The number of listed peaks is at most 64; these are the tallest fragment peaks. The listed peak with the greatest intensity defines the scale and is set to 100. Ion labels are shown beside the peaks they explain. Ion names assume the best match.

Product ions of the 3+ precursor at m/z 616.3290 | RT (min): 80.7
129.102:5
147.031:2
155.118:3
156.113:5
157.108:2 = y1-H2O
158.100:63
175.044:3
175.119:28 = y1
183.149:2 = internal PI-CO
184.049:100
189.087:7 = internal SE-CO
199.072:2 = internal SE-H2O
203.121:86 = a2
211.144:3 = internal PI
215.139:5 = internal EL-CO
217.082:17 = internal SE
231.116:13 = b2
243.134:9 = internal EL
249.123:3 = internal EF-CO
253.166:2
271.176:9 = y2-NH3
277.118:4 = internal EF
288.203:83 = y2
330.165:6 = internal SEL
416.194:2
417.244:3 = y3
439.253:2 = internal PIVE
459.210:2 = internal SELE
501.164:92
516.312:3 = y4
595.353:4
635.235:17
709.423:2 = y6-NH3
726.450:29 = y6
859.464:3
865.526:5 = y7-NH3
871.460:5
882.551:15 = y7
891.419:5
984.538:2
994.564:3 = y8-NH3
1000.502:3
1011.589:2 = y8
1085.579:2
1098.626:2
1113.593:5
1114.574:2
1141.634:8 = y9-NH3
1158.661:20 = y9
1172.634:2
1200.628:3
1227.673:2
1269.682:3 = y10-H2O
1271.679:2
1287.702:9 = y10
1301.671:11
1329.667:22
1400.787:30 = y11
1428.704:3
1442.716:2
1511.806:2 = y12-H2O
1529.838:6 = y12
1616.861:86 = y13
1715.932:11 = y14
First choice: MVSELEFERPIVELR (confidence 99%)
Modifications: none; Elemental formula: C82H135N21O25S; Mass error: -0.4 ppm; Explained intensity: 58%; Protein: Acetyl-coenzyme A carboxylase carboxyl transferase subunit alpha (accA, A0A0B6ARL6); Location: 1-15; Organism: Priestia megaterium; Observed mass: 1845.965 Da

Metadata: The sample is from Priestia megaterium NBRC 15308 = ATCC 14581. Conditions of this sample: strain: NBRC 15308 (ATCC 14581). Digestion enzyme: trypsin. The instrument was Q Exactive.